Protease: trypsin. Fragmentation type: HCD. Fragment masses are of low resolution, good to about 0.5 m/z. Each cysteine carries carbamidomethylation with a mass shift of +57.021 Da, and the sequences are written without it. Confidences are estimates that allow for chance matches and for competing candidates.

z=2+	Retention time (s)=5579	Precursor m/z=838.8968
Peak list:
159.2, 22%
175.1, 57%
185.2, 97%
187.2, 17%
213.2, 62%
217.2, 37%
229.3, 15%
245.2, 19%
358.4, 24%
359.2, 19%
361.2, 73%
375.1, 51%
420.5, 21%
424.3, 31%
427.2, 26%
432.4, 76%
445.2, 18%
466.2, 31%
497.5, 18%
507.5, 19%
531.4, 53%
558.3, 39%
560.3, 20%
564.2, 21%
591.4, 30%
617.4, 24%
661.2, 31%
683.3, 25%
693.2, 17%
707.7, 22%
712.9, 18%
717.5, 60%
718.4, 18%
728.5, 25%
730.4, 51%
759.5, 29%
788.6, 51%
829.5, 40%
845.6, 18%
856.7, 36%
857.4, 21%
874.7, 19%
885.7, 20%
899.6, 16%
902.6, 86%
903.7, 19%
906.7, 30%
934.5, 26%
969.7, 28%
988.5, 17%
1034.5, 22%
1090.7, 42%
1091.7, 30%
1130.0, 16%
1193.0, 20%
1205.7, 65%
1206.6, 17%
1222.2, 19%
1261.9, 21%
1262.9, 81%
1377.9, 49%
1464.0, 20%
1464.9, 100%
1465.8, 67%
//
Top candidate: IVSDGN[Deamidated]GMNAWVAWR
Probability: 0.85
Could also be: IVSDGNGMN[Deamidated]AWVAWR (0.15)
Positional isomers that this scan does not fully resolve.
Modifications: deamidation on N6; Formula: C74H109N21O22S; Intensity explained: 53%; Backbone bonds with an ion: 12 of 14; Organism: Gallus gallus; Precursor neutral mass: 1675.779 Da; Stretches of unproven order: I1-V2, G7-M8
Interpreted peaks for the first candidate:
175.1: y1
361.2: y2
432.4: y3
531.4: y4
717.5: y5
788.6: y6
902.6: y7
1090.7: y9
1205.7: y10
1262.9: y11
1377.9: y12
1464.9: y13
213.2: b2
185.2: a2
829.5: precursor-H2O(2+)
159.2: imm W
718.4: y5 iso1
903.7: y7 iso1
1091.7: y9 iso1
1206.6: y10 iso1
1465.8: y13 iso1